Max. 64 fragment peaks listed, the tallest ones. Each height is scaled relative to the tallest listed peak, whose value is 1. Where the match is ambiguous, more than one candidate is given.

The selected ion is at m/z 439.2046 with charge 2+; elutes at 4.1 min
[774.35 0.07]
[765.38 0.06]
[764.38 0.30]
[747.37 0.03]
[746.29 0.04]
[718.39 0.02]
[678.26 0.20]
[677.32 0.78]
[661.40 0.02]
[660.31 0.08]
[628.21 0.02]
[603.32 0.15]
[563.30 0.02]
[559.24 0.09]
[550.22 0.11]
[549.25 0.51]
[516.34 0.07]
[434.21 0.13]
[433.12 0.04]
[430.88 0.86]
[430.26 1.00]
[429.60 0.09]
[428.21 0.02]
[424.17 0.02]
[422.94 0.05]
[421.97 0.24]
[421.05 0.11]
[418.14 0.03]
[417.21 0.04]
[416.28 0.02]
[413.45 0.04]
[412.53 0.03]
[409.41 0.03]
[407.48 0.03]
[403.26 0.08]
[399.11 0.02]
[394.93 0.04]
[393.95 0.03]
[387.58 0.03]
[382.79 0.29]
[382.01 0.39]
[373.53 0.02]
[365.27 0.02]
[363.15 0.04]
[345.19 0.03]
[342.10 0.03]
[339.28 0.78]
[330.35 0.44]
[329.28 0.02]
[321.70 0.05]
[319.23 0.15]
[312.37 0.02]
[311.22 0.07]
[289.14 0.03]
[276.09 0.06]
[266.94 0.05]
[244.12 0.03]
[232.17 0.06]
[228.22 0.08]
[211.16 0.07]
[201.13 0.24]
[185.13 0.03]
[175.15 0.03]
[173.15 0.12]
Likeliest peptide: LSQDDSGR
Confidence in the match: secure
PTMs: none; Error: +1.1 ppm; Explained intensity: 61%; Specificity: one end was not made by the enzyme; Order not shown by the fragments: none
Annotation: 430.26 = p-H2O++, 339.28 = y6++, 677.32 = y6, 549.25 = y5, 330.35 = y6-H2O++, 764.38 = y7, 201.13 = b2, 678.26 = y6 isotope, 319.23 = y3, 434.21 = y4, 173.15 = a2, 550.22 = y5 isotope, 559.24 = b5, 660.31 = y6-NH3, 311.22 = b3-H2O, 765.38 = y7 isotope, 232.17 = y2, 417.21 = y4-NH3, 746.29 = y7-H2O, 175.15 = y1, 628.21 = b6-H2O, 661.40 = y6-NH3 isotope, 329.28 = b3

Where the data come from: The sample comes from Homo sapiens. Sample conditions: method: Orbitrap Fusion Lumos, trypsin digest, CID. For digestion, trypsin was used. The data were collected using CID fragmentation. MS2 resolution: low (0.5 m/z tolerance).